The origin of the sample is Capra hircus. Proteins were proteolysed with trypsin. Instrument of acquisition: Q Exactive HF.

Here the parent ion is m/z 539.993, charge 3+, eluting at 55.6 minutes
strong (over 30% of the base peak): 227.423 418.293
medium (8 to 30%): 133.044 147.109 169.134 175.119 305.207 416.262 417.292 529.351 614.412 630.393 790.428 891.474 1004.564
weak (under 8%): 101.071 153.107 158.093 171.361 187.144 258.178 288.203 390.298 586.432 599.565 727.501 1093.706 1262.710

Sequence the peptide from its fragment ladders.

The precursor appears at m/z 539.993 with charge 3+; its neutral mass is 1616.957 Da.

Take water plus a proton (19.018) as the start and read the y series from the C-terminus:
y1 175.119: +156.101 = R
y2 288.203: +113.084 = L/I
y3 416.262: +128.059 = Q
y4 529.351: +113.089 = L/I
y5 630.393: +101.042 = T
y6 790.428: +160.035 = C(+57.02)
y7 891.474: +101.046 = T
y8 1004.564: +113.090 = L/I
Between the last y ion and the whole peptide (MH+): 613.40 = an unread stretch

b series, read from the N-terminus, starting from a proton (1.007):
b1 418.293: +417.286 = L/I with the terminal +304.21
b3 614.412: +196.119 = tentatively P + V, order unknown
b4 727.501: +113.089 = L/I

Combined: (itraq8)-L[gap 196.119]LTC(cam)TLQLR. These steps give only the mass of each gap. Leu and Ile weigh the same, so both are written L.

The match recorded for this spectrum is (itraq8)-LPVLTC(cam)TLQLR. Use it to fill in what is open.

196.119 Da is PV, whose residues add up to 196.121.
The peptide's calculated mass is 1616.959 Da.

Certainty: very strong, 99%
Annotated peaks:
mz,ion
101.071,imm. Q
133.044,imm. C(cam)
158.093,y1-NH3
175.119,y1
288.203,y2
390.298,a1
416.262,y3
418.293,b1
529.351,y4
586.432,a3
614.412,b3
630.393,y5
727.501,b4
790.428,y6
891.474,y7
1004.564,y8